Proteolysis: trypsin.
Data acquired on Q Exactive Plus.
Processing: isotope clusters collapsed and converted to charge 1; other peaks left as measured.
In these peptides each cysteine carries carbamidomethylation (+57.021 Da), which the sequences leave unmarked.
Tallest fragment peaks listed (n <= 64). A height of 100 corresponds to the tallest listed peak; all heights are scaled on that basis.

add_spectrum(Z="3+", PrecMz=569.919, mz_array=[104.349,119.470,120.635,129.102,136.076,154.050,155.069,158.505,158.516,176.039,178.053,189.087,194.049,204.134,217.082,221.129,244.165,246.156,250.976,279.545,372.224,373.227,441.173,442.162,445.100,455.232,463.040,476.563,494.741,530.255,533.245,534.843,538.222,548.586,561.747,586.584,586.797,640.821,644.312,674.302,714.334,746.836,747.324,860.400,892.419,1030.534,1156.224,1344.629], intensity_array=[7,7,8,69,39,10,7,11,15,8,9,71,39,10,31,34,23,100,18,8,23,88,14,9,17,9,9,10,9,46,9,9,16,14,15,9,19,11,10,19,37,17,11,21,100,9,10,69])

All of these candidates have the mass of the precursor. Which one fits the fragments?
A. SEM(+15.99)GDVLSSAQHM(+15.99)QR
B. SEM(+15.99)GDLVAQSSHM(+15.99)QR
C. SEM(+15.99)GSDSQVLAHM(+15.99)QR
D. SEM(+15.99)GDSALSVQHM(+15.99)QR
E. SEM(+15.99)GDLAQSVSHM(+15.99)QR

E. Per candidate, the matched b and y ions number 4 for A, 6 for B, 3 for C, 4 for D and 8 for E.

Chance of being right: 99%
Peaks accounted for: 674.302 y5, 860.400 y7, 494.741 y8^2, 530.255 y9^2, 586.797 y10^2, 644.312 y11^2, 1344.629 y12, 217.082 b2, 189.087 a2, 548.586 precursor-CH4SO^3